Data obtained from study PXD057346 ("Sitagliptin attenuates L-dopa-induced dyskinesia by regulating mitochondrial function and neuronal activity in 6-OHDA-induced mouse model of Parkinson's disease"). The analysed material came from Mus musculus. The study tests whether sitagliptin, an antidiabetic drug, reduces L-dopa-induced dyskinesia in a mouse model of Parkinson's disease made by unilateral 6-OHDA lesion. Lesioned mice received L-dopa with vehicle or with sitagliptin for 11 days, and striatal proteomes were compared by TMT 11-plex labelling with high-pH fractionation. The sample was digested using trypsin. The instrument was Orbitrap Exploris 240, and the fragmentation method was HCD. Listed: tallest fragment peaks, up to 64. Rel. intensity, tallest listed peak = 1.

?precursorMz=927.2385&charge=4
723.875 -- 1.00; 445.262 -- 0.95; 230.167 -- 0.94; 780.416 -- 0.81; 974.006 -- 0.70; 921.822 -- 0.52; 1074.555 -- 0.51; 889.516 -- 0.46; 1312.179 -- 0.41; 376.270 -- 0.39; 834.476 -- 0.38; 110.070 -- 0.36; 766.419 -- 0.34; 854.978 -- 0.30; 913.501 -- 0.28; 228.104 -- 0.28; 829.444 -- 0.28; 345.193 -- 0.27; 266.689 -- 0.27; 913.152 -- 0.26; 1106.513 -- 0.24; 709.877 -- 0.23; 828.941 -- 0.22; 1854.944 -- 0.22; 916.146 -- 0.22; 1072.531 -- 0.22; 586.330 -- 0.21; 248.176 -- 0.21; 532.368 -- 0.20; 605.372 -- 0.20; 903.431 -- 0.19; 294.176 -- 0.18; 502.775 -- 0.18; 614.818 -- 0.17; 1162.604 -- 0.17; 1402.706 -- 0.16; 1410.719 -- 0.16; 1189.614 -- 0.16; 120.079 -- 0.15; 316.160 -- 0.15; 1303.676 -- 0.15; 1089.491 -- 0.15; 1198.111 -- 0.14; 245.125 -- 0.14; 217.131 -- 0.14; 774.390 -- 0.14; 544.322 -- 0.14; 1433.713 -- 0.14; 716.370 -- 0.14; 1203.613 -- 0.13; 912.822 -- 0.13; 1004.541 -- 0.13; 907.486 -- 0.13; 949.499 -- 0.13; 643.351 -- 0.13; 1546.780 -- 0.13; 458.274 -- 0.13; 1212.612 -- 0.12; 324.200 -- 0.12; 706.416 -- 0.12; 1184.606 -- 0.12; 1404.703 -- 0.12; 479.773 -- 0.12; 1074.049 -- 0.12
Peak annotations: 376.270 [y1+ +K[TMT6plex]]; 532.368 [y2+ +R]; 266.689 [y2++]; 324.200 [y3++ +D]; 889.516 [y5+ +LE]; 445.262 [y5++]; 1004.541 [y6+ +N[Deamidated]]; 502.775 [y6++]; 1162.604 [y8+ +GT]; 1410.719 [y10+ +TF]; 1074.049 [y17++]; 716.370 [y17+++]; 345.193 [b1+ +[TMT6plex]-D]; 458.274 [b2+ +L]; 586.330 [b3+ +Q]; 643.351 [b4+ +G]; 774.390 [b5+ +M]; 903.431 [b6+ +E]; 1089.491 [b8+ +GE]; 723.875 [b9++ +K[TMT6plex]]; 780.416 [b10++ +L]; 828.941 [b11++ +P]; 294.176 [internal PPV]; 316.160 [internal PFA]; 544.322 [internal GEK[TMT6plex]]; 120.079 [imm. F]; 230.167 [cleaved tag]; 829.444 [b11++ 13C]
Top candidate: [TMT6plex]-DLQGMEGEK[TMT6plex]LPPVPFAQTFGTN[Deamidated]LEDRK[TMT6plex] [almost certain]
Modified residues: a TMT 6/10/11-plex tag on the N-terminus, a TMT 6/10/11-plex tag on K9, deamidation on N22 and a TMT 6/10/11-plex tag on K27
Formula: C157[13C]12H268N37[15N]3O50S
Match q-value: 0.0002
Protein: Microtubule-associated protein 2 (Map2, P20357)
Location: 210-236
Observed mass: 3704.925 Da